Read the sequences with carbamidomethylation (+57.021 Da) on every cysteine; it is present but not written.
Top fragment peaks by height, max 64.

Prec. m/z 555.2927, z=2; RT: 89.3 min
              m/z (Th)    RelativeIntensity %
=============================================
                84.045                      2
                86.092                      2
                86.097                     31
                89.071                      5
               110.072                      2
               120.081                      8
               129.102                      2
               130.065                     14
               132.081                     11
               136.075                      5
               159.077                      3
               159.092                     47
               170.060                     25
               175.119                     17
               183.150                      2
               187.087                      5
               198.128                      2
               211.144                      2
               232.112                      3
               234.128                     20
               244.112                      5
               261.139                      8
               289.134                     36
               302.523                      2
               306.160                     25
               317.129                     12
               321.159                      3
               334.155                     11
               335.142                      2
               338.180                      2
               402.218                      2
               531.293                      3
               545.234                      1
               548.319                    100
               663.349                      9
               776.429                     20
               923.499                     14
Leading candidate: WFLDPIYR
ID confidence: 99%
Could also be: none in contention
Modified residues: none | Monoisotopic mass: 1108.5706 Da | Error: +0.3 ppm | Explained intensity: 65% | Backbone bonds with an ion: 6 of 7 | Measured neutral mass: 1108.571 Da | Order taken from the database: P5-I6
Assignments: y1 at 175.119, y2 at 338.180, y4 at 548.319, y5 at 663.349, y6 at 776.429, y7 at 923.499, b2 at 334.155, y2-NH3 at 321.159, y4-NH3 at 531.293, a2 at 306.160, PI-CO internal at 183.150, PI internal at 211.144, immonium L/I at 86.097, immonium F at 120.081, immonium Y at 136.075, immonium W at 159.092

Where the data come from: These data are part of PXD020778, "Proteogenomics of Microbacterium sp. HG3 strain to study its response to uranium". Organism: Microbacterium sp. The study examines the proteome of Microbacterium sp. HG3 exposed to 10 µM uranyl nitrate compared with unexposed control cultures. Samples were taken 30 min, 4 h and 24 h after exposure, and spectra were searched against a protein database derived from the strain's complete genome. Experimental condition: strain: HG3. The proteins underwent trypsin digestion. The instrument used was Q Exactive HF.